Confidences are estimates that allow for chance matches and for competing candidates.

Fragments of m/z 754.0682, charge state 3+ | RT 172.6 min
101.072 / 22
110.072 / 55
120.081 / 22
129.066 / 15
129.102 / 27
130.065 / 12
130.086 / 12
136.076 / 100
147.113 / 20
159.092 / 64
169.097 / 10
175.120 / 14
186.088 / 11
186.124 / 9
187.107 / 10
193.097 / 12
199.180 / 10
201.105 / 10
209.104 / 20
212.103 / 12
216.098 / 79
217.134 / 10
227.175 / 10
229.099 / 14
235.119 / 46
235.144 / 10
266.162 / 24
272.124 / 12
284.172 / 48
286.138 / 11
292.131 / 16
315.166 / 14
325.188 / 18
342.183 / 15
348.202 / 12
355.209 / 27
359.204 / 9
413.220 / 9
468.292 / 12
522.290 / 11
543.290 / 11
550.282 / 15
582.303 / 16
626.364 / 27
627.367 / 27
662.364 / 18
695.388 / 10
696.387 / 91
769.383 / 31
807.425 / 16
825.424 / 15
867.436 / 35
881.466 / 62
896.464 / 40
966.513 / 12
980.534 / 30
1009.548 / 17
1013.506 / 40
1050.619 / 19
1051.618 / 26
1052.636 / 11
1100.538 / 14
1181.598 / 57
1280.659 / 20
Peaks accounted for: y1 at 147.113 | y2 at 284.172 | y3 at 355.209 | y4 at 468.292 | y6 at 696.387 | y8 at 881.466 | y9 at 980.534 | b2 at 216.098 | b3 at 315.166 | b6 at 662.364 | b7 at 825.424 | b7++ at 413.220 | b8 at 896.464 | b9 at 1009.548 | b11 at 1181.598 | b12 at 1280.659 | y1-H2O at 129.102 | y1-NH3 at 130.086 | y2-H2O at 266.162 | y5-NH3 at 582.303 | int. GQ at 186.088 | int. PM-CO at 201.105 | int. AH at 209.104 | int. PM at 229.099 | int. PH at 235.119 | int. GDV at 272.124 | int. IGD at 286.138 | int. PML at 342.183 | int. PHI at 348.202 | int. PMLAH at 550.282 | int. PHIYAI at 695.388 | imm. Q at 101.072 | imm. H at 110.072 | imm. Y at 136.076
Proposed peptide: TNVPHIYAIGDVVGQPMLAHK (firm)
Mass error: -0.3 ppm; Bond coverage: 14 of 20; Taxon: Bordetella bronchiseptica; Order not fixed by the main ion series: T1-N2, P4-I6, G10-D11, G14-Q15, P16-M17
Probable co-eluting peptide: GYWSPFPESPSPR (2+), giving y1 at 175.120 | y3 at 359.204 | y5 at 543.290 | y7 at 769.383 | y9 at 1013.506 | y10 at 1100.538

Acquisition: In terms of species, the sample is from Bordetella bronchiseptica. The study examines how Bordetella species cope with copper excess. Bacteria grown in Stainer-Scholte medium with or without 2 mM CuSO4 were analysed by shotgun proteomics of soluble and insoluble fractions to find copper-induced proteins. Sample conditions: material: cells; medium: Stainer-Scholte medium. Digestion enzyme: trypsin. Measurements were performed with Q Exactive as the instrument.